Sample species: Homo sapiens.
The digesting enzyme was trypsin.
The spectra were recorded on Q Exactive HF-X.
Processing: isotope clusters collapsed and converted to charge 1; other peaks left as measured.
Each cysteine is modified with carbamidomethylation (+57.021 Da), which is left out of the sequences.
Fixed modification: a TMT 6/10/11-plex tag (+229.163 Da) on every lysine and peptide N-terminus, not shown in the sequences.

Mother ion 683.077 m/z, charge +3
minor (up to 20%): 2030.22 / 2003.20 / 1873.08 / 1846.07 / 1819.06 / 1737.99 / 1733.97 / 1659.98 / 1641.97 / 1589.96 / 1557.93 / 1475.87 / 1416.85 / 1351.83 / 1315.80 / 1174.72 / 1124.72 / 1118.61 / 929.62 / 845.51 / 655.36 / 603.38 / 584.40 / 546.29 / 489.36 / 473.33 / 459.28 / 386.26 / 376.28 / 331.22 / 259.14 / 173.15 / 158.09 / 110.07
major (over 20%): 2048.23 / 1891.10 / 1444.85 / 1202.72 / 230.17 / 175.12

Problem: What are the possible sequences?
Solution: TQLKGSELEITLTR (99%)

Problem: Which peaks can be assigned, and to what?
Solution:
  175.12 y1+
  603.38 y5+
  845.51 y7+
  1118.61 y10+
  1475.87 y11+
  331.22 b1+
  459.28 b2+
  929.62 b4+
  1202.72 b7+
  1315.80 b8+
  1444.85 b9+
  1557.93 b10+
  158.09 y1-NH3+
  259.14 y2-NH3+
  1174.72 a7+
  1416.85 a9+
  230.17 whole tag

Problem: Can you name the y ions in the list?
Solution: y1, y5, y7, y10 and y11.

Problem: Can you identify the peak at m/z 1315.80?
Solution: The signal at m/z 1315.80 is annotated b8+: the first 8 residues (TQLKGSEL), charge 1+.

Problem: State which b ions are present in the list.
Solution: b1, b2, b4, b7, b8, b9 and b10.